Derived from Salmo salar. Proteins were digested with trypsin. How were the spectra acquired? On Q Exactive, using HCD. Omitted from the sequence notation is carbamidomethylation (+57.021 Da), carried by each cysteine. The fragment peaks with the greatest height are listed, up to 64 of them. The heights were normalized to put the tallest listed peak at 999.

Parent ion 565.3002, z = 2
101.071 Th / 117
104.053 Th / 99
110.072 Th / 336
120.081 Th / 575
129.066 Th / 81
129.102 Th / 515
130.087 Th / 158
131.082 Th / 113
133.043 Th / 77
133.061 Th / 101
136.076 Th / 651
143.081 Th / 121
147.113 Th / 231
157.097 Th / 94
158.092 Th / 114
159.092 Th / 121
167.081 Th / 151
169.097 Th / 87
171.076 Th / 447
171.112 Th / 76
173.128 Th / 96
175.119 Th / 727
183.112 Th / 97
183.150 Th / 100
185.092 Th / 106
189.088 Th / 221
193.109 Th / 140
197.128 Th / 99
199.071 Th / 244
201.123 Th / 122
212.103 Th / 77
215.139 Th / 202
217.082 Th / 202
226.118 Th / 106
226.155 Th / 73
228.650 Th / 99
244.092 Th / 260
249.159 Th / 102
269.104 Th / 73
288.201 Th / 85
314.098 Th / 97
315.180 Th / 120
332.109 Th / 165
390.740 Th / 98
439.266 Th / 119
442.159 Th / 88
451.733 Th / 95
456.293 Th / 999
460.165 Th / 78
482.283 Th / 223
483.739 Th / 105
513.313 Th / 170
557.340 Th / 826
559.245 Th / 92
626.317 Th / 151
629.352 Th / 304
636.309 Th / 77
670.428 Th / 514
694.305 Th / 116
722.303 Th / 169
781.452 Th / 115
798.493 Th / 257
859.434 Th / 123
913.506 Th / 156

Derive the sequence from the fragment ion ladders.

From precursor m/z 565.3002 and charge 2+, the neutral mass comes to 1128.586 Da.

y ladder, read from the C-terminal end, beginning with water plus a proton (19.018):
y1 175.119: +156.101 = R
y2 288.201: +113.082 = L/I
y4 456.293: +168.092 = a gap, perhaps A + P
y5 557.340: +101.047 = T
y6 670.428: +113.088 = L/I
y7 798.493: +128.065 = Q
y8 913.506: +115.013 = D
The whole peptide (MH+) lies 216.09 above the last y ion, matching a gap, perhaps D + T, or E + S

With a proton (1.007) as the starting point, the b ladder from the N-terminus reads:
b2 217.082: +216.075 = a gap, perhaps D + T, or E + S
b3 332.109: +115.027 = D
b4 460.165: +128.056 = Q

Result: <gap 216.075>DQLT<gap 168.092>LR, incomplete where a mass is shown. L = Leu or Ile.

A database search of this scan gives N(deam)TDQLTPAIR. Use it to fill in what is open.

216.075 = N(deam)T (calculated 216.075)
168.092 = PA (calculated 168.090)
The whole peptide comes to 1128.578 Da, against 1128.586 measured.

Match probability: 90%
Fragment annotation:
m/z 175.119: y1
m/z 288.201: y2
m/z 456.293: y4
m/z 557.340: y5
m/z 670.428: y6
m/z 798.493: y7
m/z 913.506: y8
m/z 217.082: b2
m/z 332.109: b3
m/z 460.165: b4
m/z 158.092: y1-17
m/z 439.266: y4-17
m/z 781.452: y7-17
m/z 390.740: y7-18^2
m/z 199.071: b2-18
m/z 314.098: b3-18
m/z 442.159: b4-18
m/z 189.088: a2
m/z 169.097: internal PA
m/z 197.128: internal LT-18
m/z 215.139: internal LT
m/z 244.092: internal DQ
m/z 101.071: imm(Q)